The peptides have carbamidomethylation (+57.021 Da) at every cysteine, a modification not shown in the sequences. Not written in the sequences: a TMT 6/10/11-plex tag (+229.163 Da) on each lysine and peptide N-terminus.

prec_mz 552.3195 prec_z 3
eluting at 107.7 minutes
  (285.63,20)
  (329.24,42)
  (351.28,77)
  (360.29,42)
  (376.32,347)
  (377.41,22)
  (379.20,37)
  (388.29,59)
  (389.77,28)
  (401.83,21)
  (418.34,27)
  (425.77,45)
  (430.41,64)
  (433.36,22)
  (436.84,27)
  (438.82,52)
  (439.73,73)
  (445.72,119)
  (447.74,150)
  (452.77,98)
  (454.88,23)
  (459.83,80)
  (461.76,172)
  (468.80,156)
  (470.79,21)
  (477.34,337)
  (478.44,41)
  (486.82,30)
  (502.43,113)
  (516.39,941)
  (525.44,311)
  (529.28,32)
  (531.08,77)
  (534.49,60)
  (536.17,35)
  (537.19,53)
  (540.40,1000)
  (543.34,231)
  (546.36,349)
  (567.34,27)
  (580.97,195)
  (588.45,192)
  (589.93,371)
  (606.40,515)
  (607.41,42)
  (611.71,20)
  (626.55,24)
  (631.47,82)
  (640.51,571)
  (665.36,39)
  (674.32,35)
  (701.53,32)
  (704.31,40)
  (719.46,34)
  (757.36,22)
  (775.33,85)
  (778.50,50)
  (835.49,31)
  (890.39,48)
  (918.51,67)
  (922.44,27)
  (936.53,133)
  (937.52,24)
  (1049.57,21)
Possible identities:
- SSFNLGTIETK, almost certain
Modifications: only the fixed ones; Chemical formula: C68[13C]8H125N15[15N]2O23; Precursor mass error: +1.4 ppm; Share of listed intensity explained: 60%; Backbone bonds with an ion: 8 of 10; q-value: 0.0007; Taxon: Homo sapiens
Assignments: 376.32 is y1 | 477.34 is y2 | 606.40 is y3 | 719.46 is y4 | 626.55 is y9^2 | 665.36 is b4 | 778.50 is b5 | 835.49 is b6 | 936.53 is b7 | 468.80 is b7^2 | 1049.57 is b8 | 525.44 is b8^2 | 589.93 is b9^2 | 640.51 is b10^2 | 588.45 is y3-H2O | 701.53 is y4-H2O | 516.39 is b8-H2O^2 | 580.97 is b9-H2O^2 | 631.47 is b10-H2O^2 | 546.36 is prec-H2O^3 | 377.41 is y1 13C | 478.44 is y2 13C | 607.41 is y3 13C | 937.52 is b7 13C

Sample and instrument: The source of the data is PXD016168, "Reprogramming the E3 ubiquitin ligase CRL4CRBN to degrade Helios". This sample is of Homo sapiens origin. Sample conditions: run type: fraction series; strain: Jurkat; material: cells; health: T-cell acute lymphoblastic leukemia cell line; time: 4 hours; tmt channels: vehicle (DMSO) x3, ALV1 1 µM, ALV2 1 µM; fraction: 9. Protease used: trypsin. Spectra were acquired by CID fragmentation; the instrument was Orbitrap Fusion Lumos. Expect fragment mass errors of up to 0.5 m/z.